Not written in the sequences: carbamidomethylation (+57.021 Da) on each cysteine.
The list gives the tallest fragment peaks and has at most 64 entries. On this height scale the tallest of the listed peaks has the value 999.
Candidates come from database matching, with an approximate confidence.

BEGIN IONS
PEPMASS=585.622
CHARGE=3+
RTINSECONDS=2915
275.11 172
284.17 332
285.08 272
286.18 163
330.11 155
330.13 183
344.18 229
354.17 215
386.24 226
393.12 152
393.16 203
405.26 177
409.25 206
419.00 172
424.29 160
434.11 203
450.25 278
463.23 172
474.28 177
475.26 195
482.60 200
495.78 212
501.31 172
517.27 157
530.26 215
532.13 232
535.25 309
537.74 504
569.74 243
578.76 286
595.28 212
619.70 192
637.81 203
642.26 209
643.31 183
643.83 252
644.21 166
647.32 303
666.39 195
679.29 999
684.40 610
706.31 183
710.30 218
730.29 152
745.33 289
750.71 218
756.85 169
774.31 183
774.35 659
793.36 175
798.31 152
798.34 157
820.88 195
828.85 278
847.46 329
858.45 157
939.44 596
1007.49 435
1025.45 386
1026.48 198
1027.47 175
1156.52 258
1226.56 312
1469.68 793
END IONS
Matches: {"YGGSVAVNCYTSVLHK": "90%"}
Formula: C77H119N21O24S | Calculated mass: 1753.8458 Da | Intensity explained: 14% | Bonds covered: 5 of 15 | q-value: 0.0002 | Protein match: Vascular cell adhesion protein 1-like (LOC109070543, A0A9Q9W353) | Protein positions: 521-536 | Precursor neutral mass: 1753.844 Da | Residues whose order the peaks leave open: Y1-A6, V7-N8, T11-L14, H15-K16
Fragment matches: y2 284.17, y6 684.40, y7 847.46, y8 1007.49, b6 535.25, y6-H2O 666.39, y11-NH3^2 637.81

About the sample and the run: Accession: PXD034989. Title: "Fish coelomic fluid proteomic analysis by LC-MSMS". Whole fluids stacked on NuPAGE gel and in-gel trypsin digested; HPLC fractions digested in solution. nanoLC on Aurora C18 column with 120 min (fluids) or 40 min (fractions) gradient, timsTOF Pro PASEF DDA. Proteolytic enzyme: trypsin. Analysis was carried out on timsTOF Pro.